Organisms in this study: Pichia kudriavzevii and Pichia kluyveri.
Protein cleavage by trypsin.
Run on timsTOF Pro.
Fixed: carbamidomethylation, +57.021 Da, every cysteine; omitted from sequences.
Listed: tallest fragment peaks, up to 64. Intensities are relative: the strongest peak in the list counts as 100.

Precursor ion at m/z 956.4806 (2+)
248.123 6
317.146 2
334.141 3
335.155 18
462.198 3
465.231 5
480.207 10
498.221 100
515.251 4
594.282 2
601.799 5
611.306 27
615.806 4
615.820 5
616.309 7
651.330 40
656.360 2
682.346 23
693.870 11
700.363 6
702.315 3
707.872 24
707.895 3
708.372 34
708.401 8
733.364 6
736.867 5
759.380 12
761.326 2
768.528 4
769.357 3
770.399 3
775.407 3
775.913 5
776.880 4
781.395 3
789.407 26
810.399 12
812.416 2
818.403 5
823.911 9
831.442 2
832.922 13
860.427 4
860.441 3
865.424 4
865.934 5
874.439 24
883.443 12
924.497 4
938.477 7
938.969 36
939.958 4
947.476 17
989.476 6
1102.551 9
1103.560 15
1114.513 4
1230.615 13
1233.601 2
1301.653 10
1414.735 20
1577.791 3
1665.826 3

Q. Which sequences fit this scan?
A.
* VSGDRPFTEIQAIYSTQ (firm)

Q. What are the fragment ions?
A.
498.221	y4
651.330	b12^2
708.372	b13^2 iso1
611.306	y5
789.407	b14^2
874.439	b16-H2O^2
707.872	b13^2
682.346	y6
1414.735	b13
335.155	y3
947.476	p-H2O^2
1230.615	b11
832.922	b15^2
810.399	y7
759.380	b7
883.443	b16^2
1301.653	b12
480.207	y4-H2O
823.911	b15-H2O^2
1102.551	b10
248.123	y2
989.476	b9
515.251	b5
615.806	b11^2
860.427	b8
1577.791	b14
594.282	y5-NH3
317.146	y3-H2O